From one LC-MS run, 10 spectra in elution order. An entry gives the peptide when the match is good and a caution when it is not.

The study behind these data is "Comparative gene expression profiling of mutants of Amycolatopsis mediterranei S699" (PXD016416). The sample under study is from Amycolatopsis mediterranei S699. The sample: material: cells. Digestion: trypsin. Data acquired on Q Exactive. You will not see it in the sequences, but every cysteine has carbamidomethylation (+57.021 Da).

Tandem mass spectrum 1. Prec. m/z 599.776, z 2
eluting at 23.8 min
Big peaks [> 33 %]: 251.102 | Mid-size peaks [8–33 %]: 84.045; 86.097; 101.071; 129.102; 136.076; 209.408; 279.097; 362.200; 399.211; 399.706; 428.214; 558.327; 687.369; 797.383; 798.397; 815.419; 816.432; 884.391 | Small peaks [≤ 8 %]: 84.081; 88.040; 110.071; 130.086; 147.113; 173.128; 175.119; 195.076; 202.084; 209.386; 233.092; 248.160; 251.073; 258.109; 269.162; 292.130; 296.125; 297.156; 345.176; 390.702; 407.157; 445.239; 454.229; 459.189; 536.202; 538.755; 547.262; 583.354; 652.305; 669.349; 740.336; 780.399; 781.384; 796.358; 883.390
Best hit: no confident match
Neutral mass: 1197.537 Da

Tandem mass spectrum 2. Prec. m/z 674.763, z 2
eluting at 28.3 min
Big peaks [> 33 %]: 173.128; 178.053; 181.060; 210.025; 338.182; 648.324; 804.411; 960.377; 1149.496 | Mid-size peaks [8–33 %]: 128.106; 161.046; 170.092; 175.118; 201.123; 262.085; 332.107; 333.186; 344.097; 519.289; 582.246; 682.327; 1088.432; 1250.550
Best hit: no confident match
Neutral mass: 1347.511 Da

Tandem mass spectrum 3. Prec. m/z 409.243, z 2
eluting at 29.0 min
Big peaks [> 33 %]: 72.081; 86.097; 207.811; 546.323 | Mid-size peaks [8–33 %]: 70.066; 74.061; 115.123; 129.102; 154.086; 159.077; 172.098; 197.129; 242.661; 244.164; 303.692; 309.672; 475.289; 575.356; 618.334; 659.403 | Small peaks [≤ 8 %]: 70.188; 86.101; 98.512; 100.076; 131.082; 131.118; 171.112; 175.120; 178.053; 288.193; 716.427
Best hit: TGLASAGLK
Certainty: probable
Alternative assignments: none
PTMs: none; Elemental formula: C35H64N10O12; Neutral mass: 816.471 Da; Residues whose order the peaks leave open: S5-K9
What each peak is: 86.097 -> imm. L/I, 546.323 -> y6, 74.061 -> a1, 159.077 -> b2, 475.289 -> y5, 129.102 -> y1-18, 659.403 -> y7, 244.164 -> a3, 716.427 -> y8, 171.112 -> internal GL, 131.082 -> a2

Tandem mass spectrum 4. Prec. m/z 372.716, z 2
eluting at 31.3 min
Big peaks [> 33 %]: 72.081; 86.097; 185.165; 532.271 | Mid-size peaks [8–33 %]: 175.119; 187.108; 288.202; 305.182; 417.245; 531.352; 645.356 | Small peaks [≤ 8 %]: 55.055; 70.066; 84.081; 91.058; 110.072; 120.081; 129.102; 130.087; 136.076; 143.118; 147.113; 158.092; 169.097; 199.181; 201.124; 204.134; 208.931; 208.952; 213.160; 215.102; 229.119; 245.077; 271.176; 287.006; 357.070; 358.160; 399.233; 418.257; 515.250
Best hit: VSAPVSGK
Certainty: uncertain
Alternative assignments: none
Neutral mass: 743.417 Da
What each peak is: 72.081 -> imm. V, 187.108 -> b2, 645.356 -> y7, 70.066 -> imm. P, 129.102 -> y1-18, 204.134 -> y2, 84.081 -> imm. K-17, 147.113 -> y1, 130.087 -> y1-17, 169.097 -> b2-18

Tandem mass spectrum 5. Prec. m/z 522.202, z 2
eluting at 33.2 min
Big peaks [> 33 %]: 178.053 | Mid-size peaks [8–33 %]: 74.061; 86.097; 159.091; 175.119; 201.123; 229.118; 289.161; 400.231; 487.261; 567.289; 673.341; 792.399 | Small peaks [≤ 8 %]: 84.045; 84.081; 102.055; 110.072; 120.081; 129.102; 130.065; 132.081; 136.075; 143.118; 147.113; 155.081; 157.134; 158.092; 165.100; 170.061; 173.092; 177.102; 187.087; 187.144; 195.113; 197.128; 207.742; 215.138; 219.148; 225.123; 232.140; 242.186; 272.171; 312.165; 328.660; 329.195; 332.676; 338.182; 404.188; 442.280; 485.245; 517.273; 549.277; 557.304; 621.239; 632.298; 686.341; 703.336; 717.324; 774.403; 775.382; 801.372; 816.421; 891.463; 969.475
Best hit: no confident match
Neutral mass: 1042.389 Da
Part of the spectrum fits: TVHGTAPAGVWSAPGR/3 at m/z 521.94, with 175.119 -> y1, 201.123 -> b2, 232.140 -> y2, 329.195 -> y3, 338.182 -> b3, 400.231 -> y4, 487.261 -> y5, 567.289 -> b6, 673.341 -> y6, 792.399 -> b9, 891.463 -> b10

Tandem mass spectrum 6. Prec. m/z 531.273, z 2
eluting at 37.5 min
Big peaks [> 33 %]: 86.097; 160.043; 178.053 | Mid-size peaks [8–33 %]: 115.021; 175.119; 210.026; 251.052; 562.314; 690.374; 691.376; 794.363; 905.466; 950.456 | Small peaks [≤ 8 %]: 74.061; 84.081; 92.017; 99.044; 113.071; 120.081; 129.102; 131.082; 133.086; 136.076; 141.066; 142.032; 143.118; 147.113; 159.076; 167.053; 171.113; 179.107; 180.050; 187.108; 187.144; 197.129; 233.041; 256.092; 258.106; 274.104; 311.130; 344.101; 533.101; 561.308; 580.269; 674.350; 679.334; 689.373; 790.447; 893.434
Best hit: no peptide assigned
Neutral mass: 1060.531 Da

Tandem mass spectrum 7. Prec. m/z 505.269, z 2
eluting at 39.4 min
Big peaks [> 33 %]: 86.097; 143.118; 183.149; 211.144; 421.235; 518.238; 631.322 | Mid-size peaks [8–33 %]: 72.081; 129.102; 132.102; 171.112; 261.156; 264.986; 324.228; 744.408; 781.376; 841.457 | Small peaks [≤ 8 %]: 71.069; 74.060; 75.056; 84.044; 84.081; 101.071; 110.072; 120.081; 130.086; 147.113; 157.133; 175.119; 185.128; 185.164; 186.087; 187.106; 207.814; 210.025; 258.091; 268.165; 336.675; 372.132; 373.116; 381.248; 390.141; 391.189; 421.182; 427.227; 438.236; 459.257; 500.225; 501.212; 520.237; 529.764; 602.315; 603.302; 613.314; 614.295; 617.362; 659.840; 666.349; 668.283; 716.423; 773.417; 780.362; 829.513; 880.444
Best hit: unknown
Neutral mass: 1008.523 Da

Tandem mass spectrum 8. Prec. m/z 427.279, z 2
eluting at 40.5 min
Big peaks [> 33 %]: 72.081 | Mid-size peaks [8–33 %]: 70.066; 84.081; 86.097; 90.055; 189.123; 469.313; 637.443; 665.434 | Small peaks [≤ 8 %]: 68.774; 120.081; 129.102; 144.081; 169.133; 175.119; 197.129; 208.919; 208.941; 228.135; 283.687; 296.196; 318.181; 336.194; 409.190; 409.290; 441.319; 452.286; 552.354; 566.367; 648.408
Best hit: none found
Neutral mass: 852.543 Da

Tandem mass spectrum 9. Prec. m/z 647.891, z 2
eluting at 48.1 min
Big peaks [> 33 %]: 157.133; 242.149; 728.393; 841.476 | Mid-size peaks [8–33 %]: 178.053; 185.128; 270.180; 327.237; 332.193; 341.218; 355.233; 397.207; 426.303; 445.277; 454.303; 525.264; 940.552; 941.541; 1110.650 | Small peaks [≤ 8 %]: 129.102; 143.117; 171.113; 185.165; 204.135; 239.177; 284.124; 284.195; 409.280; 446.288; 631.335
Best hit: no reliable match
Neutral mass: 1293.767 Da

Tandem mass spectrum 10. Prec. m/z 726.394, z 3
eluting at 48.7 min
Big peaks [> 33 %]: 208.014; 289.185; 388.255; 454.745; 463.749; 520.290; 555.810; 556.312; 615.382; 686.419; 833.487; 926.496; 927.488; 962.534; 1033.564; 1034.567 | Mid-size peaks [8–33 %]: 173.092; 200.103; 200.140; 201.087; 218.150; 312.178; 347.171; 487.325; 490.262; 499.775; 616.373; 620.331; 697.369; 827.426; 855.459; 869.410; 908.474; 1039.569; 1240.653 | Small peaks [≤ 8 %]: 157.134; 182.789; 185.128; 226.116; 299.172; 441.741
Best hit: unassigned
Neutral mass: 2176.160 Da